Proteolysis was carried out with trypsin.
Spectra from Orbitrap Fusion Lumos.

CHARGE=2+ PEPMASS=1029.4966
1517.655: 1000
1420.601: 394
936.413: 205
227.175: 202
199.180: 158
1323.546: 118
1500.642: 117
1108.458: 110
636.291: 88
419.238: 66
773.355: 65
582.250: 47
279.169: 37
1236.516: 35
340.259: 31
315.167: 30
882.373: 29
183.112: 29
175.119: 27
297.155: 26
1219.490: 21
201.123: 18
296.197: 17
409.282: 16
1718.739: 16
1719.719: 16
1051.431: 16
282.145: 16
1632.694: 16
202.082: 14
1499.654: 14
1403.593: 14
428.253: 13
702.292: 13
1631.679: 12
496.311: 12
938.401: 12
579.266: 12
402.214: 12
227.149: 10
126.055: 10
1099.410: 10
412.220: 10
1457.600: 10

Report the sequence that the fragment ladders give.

A neutral mass of 2056.979 Da follows from the precursor at m/z 1029.4966 with charge 2+.

y ions: C-terminus first, starting mass water plus a proton (19.018):
y1 175.119: +156.101 = R
y3 419.238: +244.119 = possibly F + P, or L/I + M (order not shown)
y4 579.266: +160.028 = C(+57.02)
y5 636.291: +57.025 = G
y6 773.355: +137.064 = H
y7 936.413: +163.058 = Y
y8 1051.431: +115.018 = D
y9 1108.458: +57.027 = G
y10 1236.516: +128.058 = Q
y11 1323.546: +87.030 = S
y12 1420.601: +97.055 = P
y13 1517.655: +97.054 = P
y14 1631.679: +114.024 = N
Step from the last y ion to MH+: 426.31 = residues not identified by this step

b series read N-terminus first; origin at a proton (1.007):
b2 227.175: +226.168 = tentatively L/I + L/I
b3 340.259: +113.084 = L/I

Between the cleavages of b 340.259 and y 1631.679, by the precursor mass: 87.06 = S

That gives <gap 226.168>LSNPPSQGDYHGC[Carbamidomethyl]<gap 244.119>R; these steps do not settle the rest. Read L as L or I.

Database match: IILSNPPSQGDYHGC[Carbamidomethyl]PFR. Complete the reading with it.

II accounts for the 226.168 gap (calc. 226.168).
PF accounts for the 244.119 gap (calc. 244.121).
Total: 2056.979 Da calculated, 2056.979 Da from the precursor.

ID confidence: almost certain
Assigned peaks: 1517.655 = y13, 1420.601 = y12, 936.413 = y7, 227.175 = b2, 199.180 = a2, 1323.546 = y11, 1500.642 = y13-NH3, 1108.458 = y9, 636.291 = y5, 419.238 = y3, 773.355 = y6, 582.250 = int PPSQGD, 1236.516 = y10, 340.259 = b3, 315.167 = int LSN, 183.112 = int LS-H2O, 175.119 = y1, 297.155 = int LSN-H2O, 1219.490 = y10-NH3, 201.123 = int LS, 409.282 = b4-H2O, 1718.739 = y15, 1051.431 = y8, 282.145 = int PPS, 1632.694 = y14 M+1, 202.082 = int SN, 1499.654 = y13-H2O, 702.292 = y12-NH3^2+, 1631.679 = y14, 579.266 = y4, 402.214 = y3-NH3, 412.220 = int LSNP